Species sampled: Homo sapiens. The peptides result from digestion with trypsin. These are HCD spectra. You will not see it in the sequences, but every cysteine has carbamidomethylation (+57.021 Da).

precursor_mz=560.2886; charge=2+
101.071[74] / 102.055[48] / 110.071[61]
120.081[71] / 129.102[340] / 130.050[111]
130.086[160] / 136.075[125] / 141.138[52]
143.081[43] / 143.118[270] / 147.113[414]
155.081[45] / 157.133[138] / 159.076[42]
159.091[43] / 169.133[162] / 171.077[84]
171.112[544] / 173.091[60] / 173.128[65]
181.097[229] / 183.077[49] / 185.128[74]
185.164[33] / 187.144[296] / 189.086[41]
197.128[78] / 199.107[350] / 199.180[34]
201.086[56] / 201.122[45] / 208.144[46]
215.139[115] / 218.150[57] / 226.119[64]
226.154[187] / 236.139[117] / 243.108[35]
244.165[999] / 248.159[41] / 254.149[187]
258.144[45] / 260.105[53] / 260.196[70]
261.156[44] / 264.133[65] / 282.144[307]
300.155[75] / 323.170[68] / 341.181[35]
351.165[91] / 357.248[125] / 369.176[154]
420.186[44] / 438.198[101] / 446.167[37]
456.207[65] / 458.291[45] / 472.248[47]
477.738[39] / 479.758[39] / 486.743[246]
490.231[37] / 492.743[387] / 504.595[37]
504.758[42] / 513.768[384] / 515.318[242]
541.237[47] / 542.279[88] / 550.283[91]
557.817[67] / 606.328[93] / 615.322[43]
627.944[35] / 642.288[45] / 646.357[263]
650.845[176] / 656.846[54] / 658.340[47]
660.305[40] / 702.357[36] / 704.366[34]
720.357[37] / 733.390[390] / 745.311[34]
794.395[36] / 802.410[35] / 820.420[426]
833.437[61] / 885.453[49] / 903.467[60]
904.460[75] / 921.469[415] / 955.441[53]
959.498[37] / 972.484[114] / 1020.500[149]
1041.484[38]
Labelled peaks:
129.102  y1-H2O
130.086  y1-NH3
147.113  y1
226.154  y2-H2O
244.165  y2
357.248  y3
542.279  y5-NH3
745.311  b7-H2O
955.441  b9-H2O
Matches:
1) [Acetyl]-RTSSSSDIPK, 0.90
Elemental formula: C45H78N14O19
Calculated monoisotopic mass: 1118.5568 Da
Share of listed intensity explained: 20%
Species: Homo sapiens
Neutral mass: 1118.563 Da